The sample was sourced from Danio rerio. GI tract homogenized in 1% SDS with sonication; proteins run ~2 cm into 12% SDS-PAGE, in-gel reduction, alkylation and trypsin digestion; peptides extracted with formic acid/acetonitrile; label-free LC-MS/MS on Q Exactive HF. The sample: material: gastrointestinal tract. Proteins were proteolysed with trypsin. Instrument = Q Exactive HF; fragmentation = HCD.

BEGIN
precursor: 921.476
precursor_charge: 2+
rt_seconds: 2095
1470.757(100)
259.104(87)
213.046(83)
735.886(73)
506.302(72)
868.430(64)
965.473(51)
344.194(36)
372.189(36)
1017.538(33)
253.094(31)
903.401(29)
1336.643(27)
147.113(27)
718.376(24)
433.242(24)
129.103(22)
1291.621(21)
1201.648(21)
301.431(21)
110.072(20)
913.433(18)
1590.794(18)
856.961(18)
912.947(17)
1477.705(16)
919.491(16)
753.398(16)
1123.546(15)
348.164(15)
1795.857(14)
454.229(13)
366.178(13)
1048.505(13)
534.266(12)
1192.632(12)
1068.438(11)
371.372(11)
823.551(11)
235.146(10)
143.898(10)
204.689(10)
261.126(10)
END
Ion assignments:
m/z 1470.757: y14
m/z 259.104: b3
m/z 735.886: y14++
m/z 506.302: y4
m/z 344.194: a4
m/z 372.189: b4
m/z 1017.538: y9
m/z 1336.643: b14
m/z 147.113: y1
m/z 718.376: y6
m/z 129.103: y1-H2O
m/z 1201.648: y11
m/z 454.229: PGDAL internal
Leading candidate: GSNLPGDALGNKPDPYVK (fairly high)
Modifications: none | Matched intensity: 48% | Bonds covered: 7 of 17 | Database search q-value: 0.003 | Protein match: Uncharacterized protein isoform X1 (si:ch211-240l19.7, A0AC58J8M0) | Residues: 48-65 | Protein's organism: Danio rerio | Order taken from the database: G1-N3, P5-D7, A8-L9, G10-K12, P13-D14, P15-V17
Probably co-isolated: HDLSVNEEGSQTISAQK [z=2] - b2 253.094, b3 366.178, y4 433.242, y9 919.491, y12 1291.621, y14 1477.705, y15 1590.794